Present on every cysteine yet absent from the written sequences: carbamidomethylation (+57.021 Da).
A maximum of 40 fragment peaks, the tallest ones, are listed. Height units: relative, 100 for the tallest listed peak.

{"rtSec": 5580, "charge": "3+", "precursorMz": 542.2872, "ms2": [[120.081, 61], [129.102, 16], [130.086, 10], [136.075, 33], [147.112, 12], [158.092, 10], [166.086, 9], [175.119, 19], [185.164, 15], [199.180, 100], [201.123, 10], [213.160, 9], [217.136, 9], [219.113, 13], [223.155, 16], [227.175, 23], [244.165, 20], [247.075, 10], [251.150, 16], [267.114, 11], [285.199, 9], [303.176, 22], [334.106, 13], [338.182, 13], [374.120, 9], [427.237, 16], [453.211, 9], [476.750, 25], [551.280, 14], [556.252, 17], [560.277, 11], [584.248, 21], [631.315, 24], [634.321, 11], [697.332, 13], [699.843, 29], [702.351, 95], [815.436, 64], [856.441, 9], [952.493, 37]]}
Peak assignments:
175.119	y1 +R
303.176	y2 +Q
631.315	y5 +AQE
702.351	y6 +A
815.436	y7 +I
952.493	y8 +H
476.750	y8²⁺
634.321	y11²⁺ +DSL
699.843	y12²⁺ +M
227.175	b2 +LI
560.277	b5 +MDS
158.092	y1-NH3
199.180	a2
201.123	internal SL
223.155	internal LH-CO
247.075	internal MD
251.150	internal LH
334.106	internal MDS
338.182	internal SLH
453.211	internal DSLH
Candidates, best first:
- LIMDSLHIAAQEQR	0.99
Formula: C69H117N21O22S; Calculated mass: 1623.8403 Da; Precursor error: -0.3 ppm; Matched intensity: 63%; Bond coverage: 9 of 13; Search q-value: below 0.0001; Protein's organism: Mus musculus; Neutral mass: 1623.840 Da; Residues the ladder does not order: D4-S5, A10-E12

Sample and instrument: Organism(s): Mus musculus. Recorded for this sample: genotype: wild type. Cleavage enzyme: trypsin. The mass spectrometer used was Q Exactive Plus, with HCD as the fragmentation method.